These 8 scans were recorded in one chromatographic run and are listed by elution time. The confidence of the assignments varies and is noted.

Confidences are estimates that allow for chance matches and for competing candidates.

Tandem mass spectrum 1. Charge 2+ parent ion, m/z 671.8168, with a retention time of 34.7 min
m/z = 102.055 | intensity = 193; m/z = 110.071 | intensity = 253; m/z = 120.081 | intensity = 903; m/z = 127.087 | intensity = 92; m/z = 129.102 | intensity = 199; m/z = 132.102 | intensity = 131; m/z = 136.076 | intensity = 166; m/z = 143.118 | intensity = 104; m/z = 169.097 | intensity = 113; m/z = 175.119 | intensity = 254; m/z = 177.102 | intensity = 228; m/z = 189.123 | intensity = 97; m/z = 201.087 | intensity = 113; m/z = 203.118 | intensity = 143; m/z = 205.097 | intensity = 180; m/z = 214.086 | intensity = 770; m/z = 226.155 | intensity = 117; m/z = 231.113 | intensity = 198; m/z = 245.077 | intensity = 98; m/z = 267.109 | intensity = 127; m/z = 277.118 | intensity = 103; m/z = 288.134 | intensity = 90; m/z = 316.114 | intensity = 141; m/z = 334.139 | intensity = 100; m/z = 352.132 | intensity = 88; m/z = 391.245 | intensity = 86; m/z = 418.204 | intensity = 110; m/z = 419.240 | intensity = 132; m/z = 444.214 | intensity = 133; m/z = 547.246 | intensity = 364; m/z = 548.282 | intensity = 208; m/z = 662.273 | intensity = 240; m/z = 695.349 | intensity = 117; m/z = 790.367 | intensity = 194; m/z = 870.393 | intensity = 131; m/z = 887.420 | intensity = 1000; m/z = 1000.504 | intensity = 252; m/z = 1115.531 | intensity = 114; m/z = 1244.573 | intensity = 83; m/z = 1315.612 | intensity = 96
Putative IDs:
#1 PALHEFESNEGL (prob. 0.90)
Mods: none | Formula: C59H87N15O21 | Calculated monoisotopic mass: 1341.6201 Da | Intensity explained: 27%
Assignments: 132.10 = y1+; 189.12 = y2+; 169.10 = b2+; 419.24 = b4+; 548.28 = b5+; 695.35 = b6+; 391.25 = a4+; 102.06 = imm E; 110.07 = imm H; 120.08 = imm F

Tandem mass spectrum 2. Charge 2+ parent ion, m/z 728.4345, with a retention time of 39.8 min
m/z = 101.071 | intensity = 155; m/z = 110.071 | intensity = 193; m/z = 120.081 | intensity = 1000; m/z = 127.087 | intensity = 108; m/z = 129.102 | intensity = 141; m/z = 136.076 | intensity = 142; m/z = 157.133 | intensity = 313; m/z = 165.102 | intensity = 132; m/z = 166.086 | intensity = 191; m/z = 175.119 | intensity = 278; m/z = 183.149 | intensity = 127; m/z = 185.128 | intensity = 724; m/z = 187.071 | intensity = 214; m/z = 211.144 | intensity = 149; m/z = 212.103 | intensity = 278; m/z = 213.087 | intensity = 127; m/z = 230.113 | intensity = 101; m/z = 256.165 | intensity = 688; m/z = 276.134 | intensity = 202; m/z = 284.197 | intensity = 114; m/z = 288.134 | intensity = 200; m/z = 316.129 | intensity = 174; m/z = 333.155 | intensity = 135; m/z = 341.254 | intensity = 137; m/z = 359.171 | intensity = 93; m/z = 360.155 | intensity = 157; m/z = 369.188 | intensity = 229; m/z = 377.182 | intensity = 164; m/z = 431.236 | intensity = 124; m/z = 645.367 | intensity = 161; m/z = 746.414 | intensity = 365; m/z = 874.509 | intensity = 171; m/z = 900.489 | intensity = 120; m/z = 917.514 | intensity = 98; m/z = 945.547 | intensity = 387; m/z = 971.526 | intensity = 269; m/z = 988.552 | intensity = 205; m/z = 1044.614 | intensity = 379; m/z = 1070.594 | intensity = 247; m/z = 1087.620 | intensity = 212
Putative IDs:
#1 LAAIVAK[Carbamyl]TTLAGQR (prob. 0.90)
Mods: carbamylation on K7 | Formula: C63H114N20O19 | Calculated monoisotopic mass: 1454.8569 Da | Intensity explained: 43%
Assignments: 175.12 = y1+; 431.24 = y4+; 645.37 = y6+; 746.41 = y7+; 917.51 = y8+; 988.55 = y9+; 1087.62 = y10+; 185.13 = b2+; 256.17 = b3+; 900.49 = y8-NH3+; 971.53 = y9-NH3+; 1070.59 = y10-NH3+; 157.13 = a2+; 284.20 = int(AIV); 101.07 = imm Q

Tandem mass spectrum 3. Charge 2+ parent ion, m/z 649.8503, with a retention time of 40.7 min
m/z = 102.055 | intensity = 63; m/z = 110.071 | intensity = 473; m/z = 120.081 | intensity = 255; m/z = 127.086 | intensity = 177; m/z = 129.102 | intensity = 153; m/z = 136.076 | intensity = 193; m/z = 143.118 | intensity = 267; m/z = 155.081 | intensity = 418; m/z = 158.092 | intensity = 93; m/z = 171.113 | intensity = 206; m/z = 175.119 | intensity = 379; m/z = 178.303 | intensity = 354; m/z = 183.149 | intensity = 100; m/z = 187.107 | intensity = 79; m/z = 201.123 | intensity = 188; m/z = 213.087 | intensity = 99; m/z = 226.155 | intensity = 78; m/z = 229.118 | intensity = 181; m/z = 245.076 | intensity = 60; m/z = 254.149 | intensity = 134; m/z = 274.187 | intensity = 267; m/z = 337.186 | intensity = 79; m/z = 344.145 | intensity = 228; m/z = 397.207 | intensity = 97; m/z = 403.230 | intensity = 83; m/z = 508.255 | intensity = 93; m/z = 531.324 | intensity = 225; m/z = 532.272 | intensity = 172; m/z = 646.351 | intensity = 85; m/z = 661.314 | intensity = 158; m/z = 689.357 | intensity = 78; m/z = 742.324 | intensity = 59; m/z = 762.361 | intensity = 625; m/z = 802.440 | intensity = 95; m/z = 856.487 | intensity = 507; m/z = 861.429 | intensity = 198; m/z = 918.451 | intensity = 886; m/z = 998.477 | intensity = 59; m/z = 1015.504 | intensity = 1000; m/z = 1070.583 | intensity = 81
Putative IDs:
#1 GLLPGVTEEEVR (prob. 0.99)
Mods: none | Formula: C56H95N15O20 | Calculated monoisotopic mass: 1297.6878 Da | Intensity explained: 63%
Assignments: 175.12 = y1+; 274.19 = y2+; 403.23 = y3+; 532.27 = y4+; 661.31 = y5+; 762.36 = y6+; 861.43 = y7+; 918.45 = y8+; 1015.50 = y9+; 508.26 = y9++; 171.11 = b2+; 158.09 = y1-NH3+; 998.48 = y9-NH3+; 143.12 = a2+; 127.09 = int(PG-CO); 155.08 = int(PG); 201.12 = int(VT); 229.12 = int(EV); 254.15 = int(PGV); 102.06 = imm E

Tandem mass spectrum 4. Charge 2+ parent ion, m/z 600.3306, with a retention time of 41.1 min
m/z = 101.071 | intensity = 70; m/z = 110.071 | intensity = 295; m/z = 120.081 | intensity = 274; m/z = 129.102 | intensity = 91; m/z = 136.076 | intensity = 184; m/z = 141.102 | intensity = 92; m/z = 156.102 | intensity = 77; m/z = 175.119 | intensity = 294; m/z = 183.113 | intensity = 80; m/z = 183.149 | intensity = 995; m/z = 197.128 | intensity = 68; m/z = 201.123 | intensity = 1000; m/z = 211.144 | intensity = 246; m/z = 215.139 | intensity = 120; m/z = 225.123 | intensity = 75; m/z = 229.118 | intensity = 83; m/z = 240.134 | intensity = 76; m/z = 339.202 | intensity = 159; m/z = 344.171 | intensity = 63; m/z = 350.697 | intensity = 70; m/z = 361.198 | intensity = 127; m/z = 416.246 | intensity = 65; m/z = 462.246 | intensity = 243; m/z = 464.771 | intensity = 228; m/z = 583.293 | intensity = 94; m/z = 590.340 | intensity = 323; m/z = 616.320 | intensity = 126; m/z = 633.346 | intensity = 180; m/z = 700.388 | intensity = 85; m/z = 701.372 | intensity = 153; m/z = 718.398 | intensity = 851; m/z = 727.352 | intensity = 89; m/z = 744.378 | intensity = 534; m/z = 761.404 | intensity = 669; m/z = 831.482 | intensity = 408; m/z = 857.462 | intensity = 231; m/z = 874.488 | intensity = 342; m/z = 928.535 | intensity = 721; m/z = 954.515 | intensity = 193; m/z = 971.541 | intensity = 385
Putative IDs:
#1 [Carbamyl]-DIPIQKTWR (prob. 0.45)
#2 DIPIQK[Carbamyl]TWR (prob. 0.35)
Localization is not certain.
Assignments under the best match: 175.12 = y1+; 361.20 = y2+; 462.25 = y3+; 590.34 = y4+; 718.40 = y5+; 831.48 = y6+; 416.25 = y6++; 928.54 = y7+; 464.77 = y7++; 344.17 = y2-NH3+; 700.39 = y5-H2O+; 701.37 = y5-NH3+; 350.70 = y5-H2O++; 339.20 = int(PIQ); 101.07 = imm Q

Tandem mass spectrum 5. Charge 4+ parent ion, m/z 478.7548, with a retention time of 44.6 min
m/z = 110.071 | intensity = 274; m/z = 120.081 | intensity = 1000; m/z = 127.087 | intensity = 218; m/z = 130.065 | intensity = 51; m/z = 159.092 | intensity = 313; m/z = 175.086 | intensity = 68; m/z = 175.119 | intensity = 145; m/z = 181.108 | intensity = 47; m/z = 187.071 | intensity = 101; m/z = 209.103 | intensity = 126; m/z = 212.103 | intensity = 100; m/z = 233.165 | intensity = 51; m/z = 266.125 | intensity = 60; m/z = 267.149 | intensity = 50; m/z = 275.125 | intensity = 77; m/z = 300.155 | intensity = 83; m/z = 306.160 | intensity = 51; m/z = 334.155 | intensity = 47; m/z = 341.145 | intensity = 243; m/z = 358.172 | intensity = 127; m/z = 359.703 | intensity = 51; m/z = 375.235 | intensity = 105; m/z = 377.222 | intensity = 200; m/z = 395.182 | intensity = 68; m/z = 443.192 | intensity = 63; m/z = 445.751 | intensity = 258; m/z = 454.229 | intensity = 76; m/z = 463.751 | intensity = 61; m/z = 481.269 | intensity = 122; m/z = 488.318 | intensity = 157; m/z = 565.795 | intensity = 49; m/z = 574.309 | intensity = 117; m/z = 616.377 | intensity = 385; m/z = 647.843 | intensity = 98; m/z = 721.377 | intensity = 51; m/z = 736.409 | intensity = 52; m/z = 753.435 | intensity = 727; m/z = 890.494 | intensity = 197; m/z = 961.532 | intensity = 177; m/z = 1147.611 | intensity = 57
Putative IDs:
#1 [Carbamyl]-KGELFFWAHHQLTVR (prob. 0.75)
#2 K[Carbamyl]GELFFWAHHQLTVR (prob. 0.15)
Localization is not certain.
Assignments under the best match: 175.12 = y1+; 375.24 = y3+; 488.32 = y4+; 616.38 = y5+; 753.44 = y6+; 377.22 = y6++; 890.49 = y7+; 445.75 = y7++; 961.53 = y8+; 481.27 = y8++; 1147.61 = y9+; 574.31 = y9++; 647.84 = y10++; 721.38 = y11++; 358.17 = b3+; 736.41 = y6-NH3+; 565.80 = y9-NH3++; 212.10 = b2-NH3+; 341.15 = b3-NH3+; 454.23 = b4-NH3+; 181.11 = int(AH-CO); 187.07 = int(GE); 209.10 = int(AH); 266.13 = int(HQ); 275.13 = int(HH); 300.16 = int(GEL); 306.16 = int(FW-CO); 334.16 = int(FW); 395.18 = int(WAH); 110.07 = imm H; 120.08 = imm F; 159.09 = imm W

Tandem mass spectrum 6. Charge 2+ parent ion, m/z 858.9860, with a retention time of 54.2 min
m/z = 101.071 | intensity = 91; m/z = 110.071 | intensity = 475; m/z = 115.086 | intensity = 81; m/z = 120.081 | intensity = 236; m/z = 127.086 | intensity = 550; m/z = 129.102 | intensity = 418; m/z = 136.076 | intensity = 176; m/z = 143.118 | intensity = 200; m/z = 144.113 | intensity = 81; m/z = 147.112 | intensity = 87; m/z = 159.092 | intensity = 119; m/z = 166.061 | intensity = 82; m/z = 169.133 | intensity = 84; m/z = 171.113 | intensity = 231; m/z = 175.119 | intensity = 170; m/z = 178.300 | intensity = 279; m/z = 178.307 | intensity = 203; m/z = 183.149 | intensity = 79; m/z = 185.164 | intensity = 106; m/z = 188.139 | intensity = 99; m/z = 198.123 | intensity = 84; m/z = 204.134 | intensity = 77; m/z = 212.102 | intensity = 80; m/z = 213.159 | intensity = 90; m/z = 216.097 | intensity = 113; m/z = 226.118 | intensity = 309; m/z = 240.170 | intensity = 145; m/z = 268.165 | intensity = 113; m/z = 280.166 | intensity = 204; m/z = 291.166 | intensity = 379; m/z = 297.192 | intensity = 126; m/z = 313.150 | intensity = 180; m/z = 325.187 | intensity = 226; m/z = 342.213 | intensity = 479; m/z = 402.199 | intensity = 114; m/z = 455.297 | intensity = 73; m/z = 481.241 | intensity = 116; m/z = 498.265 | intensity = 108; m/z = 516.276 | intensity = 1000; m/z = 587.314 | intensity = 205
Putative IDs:
#1 GLK[Carbamyl]LVLNTTFAPQSGK (prob. 0.40)
Assignments: 147.11 = y1+; 204.13 = y2+; 291.17 = y3+; 516.28 = y5+; 587.31 = y6+; 171.11 = b2+; 342.21 = b3+; 455.30 = b4+; 129.10 = y1-H2O+; 402.20 = y4-NH3+; 498.27 = y5-H2O+; 325.19 = b3-NH3+; 143.12 = a2+; 185.16 = int(LV-CO); 198.12 = int(PQ-CO); 213.16 = int(LV); 216.10 = int(NT); 226.12 = int(PQ); 313.15 = int(PQS); 101.07 = imm Q; 120.08 = imm F

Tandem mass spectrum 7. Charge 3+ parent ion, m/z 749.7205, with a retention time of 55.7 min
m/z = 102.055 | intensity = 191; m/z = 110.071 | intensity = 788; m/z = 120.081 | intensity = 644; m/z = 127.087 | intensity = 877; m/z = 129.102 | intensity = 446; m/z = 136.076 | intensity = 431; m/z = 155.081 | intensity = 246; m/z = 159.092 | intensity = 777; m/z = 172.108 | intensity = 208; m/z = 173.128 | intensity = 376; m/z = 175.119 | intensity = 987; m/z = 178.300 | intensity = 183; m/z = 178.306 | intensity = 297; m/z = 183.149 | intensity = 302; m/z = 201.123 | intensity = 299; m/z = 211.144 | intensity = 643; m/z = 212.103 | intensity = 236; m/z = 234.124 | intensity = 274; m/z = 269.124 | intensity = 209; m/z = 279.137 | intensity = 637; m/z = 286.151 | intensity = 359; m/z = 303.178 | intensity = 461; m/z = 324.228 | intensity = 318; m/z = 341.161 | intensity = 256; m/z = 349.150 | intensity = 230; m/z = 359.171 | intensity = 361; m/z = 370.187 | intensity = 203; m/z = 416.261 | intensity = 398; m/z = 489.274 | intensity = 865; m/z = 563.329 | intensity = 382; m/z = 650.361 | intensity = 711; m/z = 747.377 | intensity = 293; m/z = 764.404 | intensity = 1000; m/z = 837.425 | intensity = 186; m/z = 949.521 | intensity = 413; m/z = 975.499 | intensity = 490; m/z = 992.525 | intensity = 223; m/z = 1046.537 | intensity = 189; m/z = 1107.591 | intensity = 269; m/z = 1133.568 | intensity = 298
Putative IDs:
#1 LGPGWTGVSIESAGK[Carbamyl]NSFIQR (prob. 0.40)
Assignments: 175.12 = y1+; 303.18 = y2+; 416.26 = y3+; 563.33 = y4+; 650.36 = y5+; 764.40 = y6+; 992.53 = y8+; 286.15 = y2-NH3+; 747.38 = y6-NH3+; 975.50 = y8-NH3+; 1046.54 = y9-NH3+; 1133.57 = y10-NH3+; 837.43 = b9-H2O+; 127.09 = int(GP-CO); 155.08 = int(GP); 173.13 = int(SI-CO); 201.12 = int(SI); 212.10 = int(GPG); 341.16 = int(PGW); 349.15 = int(NSF); 102.06 = imm E; 120.08 = imm F; 159.09 = imm W

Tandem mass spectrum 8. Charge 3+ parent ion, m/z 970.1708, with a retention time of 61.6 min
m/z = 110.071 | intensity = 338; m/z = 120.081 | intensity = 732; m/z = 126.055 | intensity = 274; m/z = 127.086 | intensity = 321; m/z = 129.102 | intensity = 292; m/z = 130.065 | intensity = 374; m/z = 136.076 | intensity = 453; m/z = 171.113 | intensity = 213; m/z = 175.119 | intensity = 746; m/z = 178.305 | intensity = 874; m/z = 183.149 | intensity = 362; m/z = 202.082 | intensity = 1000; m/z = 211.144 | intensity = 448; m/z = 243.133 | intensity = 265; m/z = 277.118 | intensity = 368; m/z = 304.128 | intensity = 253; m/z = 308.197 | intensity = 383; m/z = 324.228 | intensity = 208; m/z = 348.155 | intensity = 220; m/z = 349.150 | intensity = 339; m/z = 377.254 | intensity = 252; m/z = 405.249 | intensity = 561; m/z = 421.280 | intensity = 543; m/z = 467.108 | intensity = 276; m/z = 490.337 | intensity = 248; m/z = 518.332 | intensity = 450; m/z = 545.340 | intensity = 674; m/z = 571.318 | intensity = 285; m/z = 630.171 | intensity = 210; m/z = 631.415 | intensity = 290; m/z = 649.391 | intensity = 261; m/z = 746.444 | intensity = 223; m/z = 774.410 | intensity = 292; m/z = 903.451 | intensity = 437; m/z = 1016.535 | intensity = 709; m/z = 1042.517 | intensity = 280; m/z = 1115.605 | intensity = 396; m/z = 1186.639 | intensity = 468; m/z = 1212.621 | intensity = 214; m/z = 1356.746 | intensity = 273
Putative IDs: no peptide assigned

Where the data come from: Source organism: Scylla paramamosain. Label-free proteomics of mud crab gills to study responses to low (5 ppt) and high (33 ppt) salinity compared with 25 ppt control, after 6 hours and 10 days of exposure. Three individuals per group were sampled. Digestion enzyme: trypsin. Spectra were acquired by HCD fragmentation; the instrument was Orbitrap Fusion Lumos.